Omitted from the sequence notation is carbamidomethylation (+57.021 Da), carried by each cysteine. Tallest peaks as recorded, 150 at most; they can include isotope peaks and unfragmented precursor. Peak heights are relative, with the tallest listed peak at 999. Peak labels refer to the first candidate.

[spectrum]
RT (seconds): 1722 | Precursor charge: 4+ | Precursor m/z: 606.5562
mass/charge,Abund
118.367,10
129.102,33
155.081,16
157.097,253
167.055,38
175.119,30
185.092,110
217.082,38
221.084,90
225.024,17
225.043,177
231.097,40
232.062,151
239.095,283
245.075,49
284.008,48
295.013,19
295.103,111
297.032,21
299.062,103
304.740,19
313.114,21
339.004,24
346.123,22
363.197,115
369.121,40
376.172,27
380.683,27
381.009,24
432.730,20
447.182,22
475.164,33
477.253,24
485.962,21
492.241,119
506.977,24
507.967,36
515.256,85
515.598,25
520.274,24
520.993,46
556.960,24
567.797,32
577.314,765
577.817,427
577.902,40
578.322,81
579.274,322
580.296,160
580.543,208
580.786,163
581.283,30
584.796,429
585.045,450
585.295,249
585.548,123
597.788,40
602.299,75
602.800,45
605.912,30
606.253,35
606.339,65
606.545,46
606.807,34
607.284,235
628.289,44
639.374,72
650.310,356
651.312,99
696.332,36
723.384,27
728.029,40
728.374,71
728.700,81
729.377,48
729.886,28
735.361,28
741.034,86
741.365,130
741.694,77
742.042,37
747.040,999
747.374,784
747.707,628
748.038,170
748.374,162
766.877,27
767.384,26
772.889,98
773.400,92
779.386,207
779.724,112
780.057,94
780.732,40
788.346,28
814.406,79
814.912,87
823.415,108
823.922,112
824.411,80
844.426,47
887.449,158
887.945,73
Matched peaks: int. PG 155.081, a2 157.097, y1 175.119, b2 185.092, int. SE 217.082, int. ET 231.097, y3 363.197, y7-H2O^2 380.683, y4 492.241, b14^3 515.598, b6-NH3 577.314, b6-NH3 iso1 578.322, y5 579.274, y21^4 584.796, y21^4 iso1 585.045, y21^4 iso2 585.295, y21^4 iso3 585.548, parent-NH3^4 602.299, y6 650.310, y6 iso1 651.312, b7 723.384, y19^3 728.029, y20^3 747.040, y20^3 iso1 747.374, y20^3 iso2 747.707, y20^3 iso3 748.038, b14^2 772.889, y21^3 779.386, y21^3 iso1 779.724, y21^3 iso2 780.057, b15-H2O^2 814.406, b15-NH3^2 814.912, b15^2 823.415, b15^2 iso1 823.922, b16^2 887.449, b16^2 iso1 887.945
Suggested sequence: SPGVRPEVENRPPETQASETSR (prob. 99%)
PTMs: none | Molecular formula: C99H163N33O38 | Precursor mass error: +5.0 ppm | Source protein: Calcium/calmodulin-dependent protein kinase type 1G (CAMK1G, Q96NX5) | Position in protein: 326-347 | Protein's organism: Homo sapiens | Residues whose order the peaks leave open: V4-E7, V8-E14, T20-S21

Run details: The sample originates from Homo sapiens. The method of fragmentation was HCD.